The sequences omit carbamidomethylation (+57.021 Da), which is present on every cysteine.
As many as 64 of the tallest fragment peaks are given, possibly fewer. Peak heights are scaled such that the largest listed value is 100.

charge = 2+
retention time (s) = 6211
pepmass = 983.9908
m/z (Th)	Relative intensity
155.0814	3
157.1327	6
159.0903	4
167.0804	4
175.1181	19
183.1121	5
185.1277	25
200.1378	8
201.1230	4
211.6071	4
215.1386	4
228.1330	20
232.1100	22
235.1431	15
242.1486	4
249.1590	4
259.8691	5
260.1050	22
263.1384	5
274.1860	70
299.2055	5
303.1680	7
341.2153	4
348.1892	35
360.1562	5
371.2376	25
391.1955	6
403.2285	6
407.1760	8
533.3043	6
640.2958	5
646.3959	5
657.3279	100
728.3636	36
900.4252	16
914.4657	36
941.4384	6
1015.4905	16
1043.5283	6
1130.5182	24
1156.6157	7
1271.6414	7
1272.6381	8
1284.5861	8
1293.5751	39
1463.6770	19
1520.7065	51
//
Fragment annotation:
y1+ +R	175.12
y2+ +V	274.19
y7+	657.33
y8+ +A	728.36
y10+ +TW	1015.49
y11+ +D	1130.52
y12+ +Y	1293.58
y14+ +GL	1463.68
y15+ +G	1520.71
b2+ +AI	185.13
b3+ +Y	348.19
y7-NH3+	640.30
a2+	157.13
internal PG	155.08
internal GGL	228.13
internal YV-CO	235.14
internal YV	263.14
internal GGLY	391.20
imm. W	159.09
Rank 1: AIYVGGLYDTWAPGGGDVR [uncertain]; or ALYVGGLYDTWAPGGGDVR [uncertain]
The sequence fits with Ile and with Leu.
Neutral mass: 1965.967 Da

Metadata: Enzyme used for proteolysis: trypsin. Instrument | Q Exactive.